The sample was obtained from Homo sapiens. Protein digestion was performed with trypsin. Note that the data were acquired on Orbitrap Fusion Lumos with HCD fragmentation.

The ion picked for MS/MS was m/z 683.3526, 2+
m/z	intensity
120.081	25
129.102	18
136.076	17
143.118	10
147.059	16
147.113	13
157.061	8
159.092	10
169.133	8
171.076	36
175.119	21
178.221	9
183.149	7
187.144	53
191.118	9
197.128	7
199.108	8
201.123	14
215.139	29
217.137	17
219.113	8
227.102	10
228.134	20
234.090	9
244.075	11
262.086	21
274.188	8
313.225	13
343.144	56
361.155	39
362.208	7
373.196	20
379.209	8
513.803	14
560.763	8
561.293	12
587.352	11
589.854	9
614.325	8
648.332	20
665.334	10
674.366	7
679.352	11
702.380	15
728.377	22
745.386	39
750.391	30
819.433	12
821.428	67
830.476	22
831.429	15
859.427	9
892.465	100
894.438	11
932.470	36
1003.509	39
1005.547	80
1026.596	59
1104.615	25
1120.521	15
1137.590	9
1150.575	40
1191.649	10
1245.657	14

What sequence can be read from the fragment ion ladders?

The precursor at m/z 683.3526, charge 2+, has a neutral mass of 1364.691 Da.

y ions: C-terminus first, starting mass water plus a proton (19.018):
y1 175.119: +156.101 = R
y3 379.209: +204.090 = tentatively F + G, order unknown
y(n) 679.352: +300.143 = a gap of unknown composition
y(n) 750.391: +71.039 = A
y(n) 821.428: +71.037 = A
y(n) 892.465: +71.037 = A
y(n) 1005.547: +113.082 = L/I
y(n) 1104.615: +99.068 = V
y(n) 1191.649: +87.034 = S
Gap from the last y ion to MH+: 174.05 = a gap consistent with S + S

We read the b series from the N-terminus, starting from a proton (1.007):
b2 262.086: +261.079 = tentatively C(+57.02) + T, or M(+15.99) + N, order unknown
b3 361.155: +99.069 = V

Putting the steps together: <174.05>SVLAAA<300.143><204.090>R. This is not a full sequence. Each L may be isoleucine.

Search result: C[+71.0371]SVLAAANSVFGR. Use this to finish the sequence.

- C[+71.0371]: calculated 174.046, observed 174.05
- NSV: calculated 300.143, observed 300.143
- FG: calculated 204.090, observed 204.090
The whole peptide comes to 1364.687 Da, against 1364.691 measured.

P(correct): 90%
Annotation: 120.081 -> imm. F; 147.059 -> a1; 175.119 -> y1; 234.090 -> a2; 244.075 -> b2-H2O; 262.086 -> b2; 343.144 -> b3-H2O; 361.155 -> b3; 379.209 -> y3; 679.352 -> y6; 750.391 -> y7; 821.428 -> y8; 892.465 -> y9; 1005.547 -> y10; 1104.615 -> y11; 1191.649 -> y12